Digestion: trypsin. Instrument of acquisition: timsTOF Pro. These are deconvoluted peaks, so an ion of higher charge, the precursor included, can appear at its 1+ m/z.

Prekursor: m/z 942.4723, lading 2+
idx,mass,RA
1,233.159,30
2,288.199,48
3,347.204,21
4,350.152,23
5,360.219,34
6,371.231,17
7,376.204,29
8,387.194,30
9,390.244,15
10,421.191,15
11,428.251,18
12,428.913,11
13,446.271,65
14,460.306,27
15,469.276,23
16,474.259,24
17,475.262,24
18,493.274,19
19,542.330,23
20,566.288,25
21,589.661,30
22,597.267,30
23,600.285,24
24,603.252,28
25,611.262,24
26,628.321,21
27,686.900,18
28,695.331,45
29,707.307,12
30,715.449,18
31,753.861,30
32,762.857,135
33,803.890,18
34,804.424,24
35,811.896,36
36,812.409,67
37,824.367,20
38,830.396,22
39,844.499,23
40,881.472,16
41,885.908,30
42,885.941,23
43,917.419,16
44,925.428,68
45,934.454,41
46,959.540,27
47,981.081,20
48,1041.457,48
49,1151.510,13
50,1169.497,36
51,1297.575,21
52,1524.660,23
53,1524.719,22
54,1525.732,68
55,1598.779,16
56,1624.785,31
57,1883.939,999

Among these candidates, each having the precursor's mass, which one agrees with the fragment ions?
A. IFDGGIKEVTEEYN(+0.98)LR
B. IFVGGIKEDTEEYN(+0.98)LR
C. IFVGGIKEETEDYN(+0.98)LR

Select B (IFVGGIKEDTEEYN(+0.98)LR). Counting the matched b and y ions gives 7 for A, 13 for B and 10 for C.

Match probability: 98%
Interpreted peaks:
- y2, 288.199
- y4, 566.288
- y5, 695.331
- y6, 824.367
- y7, 925.428
- y9, 1169.497
- y10, 1297.575
- y13, 1524.719
- y13^2, 762.857
- y14^2, 812.409
- y15^2, 885.941
- b7, 715.449
- b8, 844.499
- y13-H2O^2, 753.861
- y14-NH3^2, 803.890
- precursor, 1883.939
- internal-IKE, 371.231
- internal-GIKE, 428.251